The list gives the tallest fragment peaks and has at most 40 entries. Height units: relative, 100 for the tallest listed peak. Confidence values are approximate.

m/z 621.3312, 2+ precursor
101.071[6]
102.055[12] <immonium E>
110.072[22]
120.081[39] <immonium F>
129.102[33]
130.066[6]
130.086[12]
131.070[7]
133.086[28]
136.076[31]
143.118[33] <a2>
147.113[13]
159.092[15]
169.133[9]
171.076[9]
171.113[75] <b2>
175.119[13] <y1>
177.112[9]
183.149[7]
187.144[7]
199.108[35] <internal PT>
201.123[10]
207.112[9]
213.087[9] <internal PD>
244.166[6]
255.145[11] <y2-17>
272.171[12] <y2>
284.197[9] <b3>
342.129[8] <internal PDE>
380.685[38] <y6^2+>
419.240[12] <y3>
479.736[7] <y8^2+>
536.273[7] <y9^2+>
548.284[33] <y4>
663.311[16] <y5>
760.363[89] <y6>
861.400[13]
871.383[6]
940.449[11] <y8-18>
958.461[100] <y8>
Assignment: GLLPTPDEFPR, probability 0.99
Mods: none | Formula: C57H88N14O17 | Mass error: +2.1 ppm | Matched intensity: 69% | Cleavages seen: 8 of 10 | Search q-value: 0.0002 | From protein: pre-mRNA 3' end processing protein WDR33 (WDR33, Q9C0J8) | Protein positions: 1162-1172 | Stretches of unproven order: G1-L2, P4-T5

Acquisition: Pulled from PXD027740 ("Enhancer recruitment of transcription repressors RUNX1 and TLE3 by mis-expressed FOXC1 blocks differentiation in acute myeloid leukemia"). Sample origin: Homo sapiens. Sample details: strain: Fujioka; material: cultured cells, crosslinked nuclear lysate; clinical group: acute myeloid leukemia; treatment: FOXC1 antibody pull-down; extract: RIME immunoprecipitate. Enzyme used for proteolysis: trypsin. The spectra come from Q Exactive, and fragmentation was by HCD.